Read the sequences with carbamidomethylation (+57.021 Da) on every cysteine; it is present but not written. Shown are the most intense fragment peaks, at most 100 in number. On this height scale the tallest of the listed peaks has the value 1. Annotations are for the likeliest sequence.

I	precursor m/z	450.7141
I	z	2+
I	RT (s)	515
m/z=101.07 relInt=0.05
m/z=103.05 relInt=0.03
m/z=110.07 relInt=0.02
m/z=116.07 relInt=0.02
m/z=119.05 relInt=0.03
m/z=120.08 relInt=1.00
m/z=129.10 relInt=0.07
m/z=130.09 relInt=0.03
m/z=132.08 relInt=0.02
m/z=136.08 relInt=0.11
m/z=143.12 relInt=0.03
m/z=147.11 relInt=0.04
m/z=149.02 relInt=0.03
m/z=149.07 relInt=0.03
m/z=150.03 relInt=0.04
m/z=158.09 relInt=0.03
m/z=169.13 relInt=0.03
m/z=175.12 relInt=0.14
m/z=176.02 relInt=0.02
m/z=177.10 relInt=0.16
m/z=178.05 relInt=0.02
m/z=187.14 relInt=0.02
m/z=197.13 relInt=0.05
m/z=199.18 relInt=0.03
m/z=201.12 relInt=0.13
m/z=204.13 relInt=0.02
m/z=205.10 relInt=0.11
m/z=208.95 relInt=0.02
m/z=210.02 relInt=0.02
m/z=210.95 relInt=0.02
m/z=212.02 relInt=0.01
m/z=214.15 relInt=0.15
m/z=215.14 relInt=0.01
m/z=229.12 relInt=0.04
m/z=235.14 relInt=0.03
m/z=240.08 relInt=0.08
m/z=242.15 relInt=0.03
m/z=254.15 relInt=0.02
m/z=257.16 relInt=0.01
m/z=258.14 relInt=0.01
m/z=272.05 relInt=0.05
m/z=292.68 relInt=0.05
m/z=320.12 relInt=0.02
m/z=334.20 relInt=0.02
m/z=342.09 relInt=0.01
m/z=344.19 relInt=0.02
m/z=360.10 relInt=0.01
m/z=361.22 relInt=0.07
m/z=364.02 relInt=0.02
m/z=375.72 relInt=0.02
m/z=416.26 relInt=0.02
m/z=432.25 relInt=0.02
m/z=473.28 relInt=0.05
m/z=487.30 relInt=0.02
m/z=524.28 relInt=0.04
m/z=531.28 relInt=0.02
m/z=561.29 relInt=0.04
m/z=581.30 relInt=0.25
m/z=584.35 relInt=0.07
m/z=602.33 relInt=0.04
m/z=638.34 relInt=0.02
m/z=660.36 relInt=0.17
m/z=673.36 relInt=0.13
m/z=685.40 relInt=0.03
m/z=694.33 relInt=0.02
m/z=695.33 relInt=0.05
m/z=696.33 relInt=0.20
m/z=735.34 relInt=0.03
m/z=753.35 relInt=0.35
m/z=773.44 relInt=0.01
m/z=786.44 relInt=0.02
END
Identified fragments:
120.08,immonium F
136.08,immonium Y
158.09,y1-NH3
175.12,y1
177.10,a2
205.10,b2
257.16,y2-NH3
320.12,b3
344.19,y3-NH3
361.22,y3
524.28,y4
581.30,y5
696.33,y6
735.34,y7-H2O
753.35,y7
Best hit: FGDGYSVR (confidence 0.99)
Formula: C40H57N11O13
Monoisotopic mass: 899.4137 Da
Mass error: -0.1 ppm
Share of listed intensity explained: 55%
Residues whose order the peaks leave open: S6-V7

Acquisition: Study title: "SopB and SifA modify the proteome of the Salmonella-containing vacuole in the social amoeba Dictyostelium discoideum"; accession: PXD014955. The study's record names Dictyostelium discoideum and Salmonella enterica subsp. enterica serovar Typhimurium str. 14028S. Sample details: fraction: gel slice 1. Cleavage enzyme: trypsin. Recorded with HCD fragmentation (instrument: Q Exactive).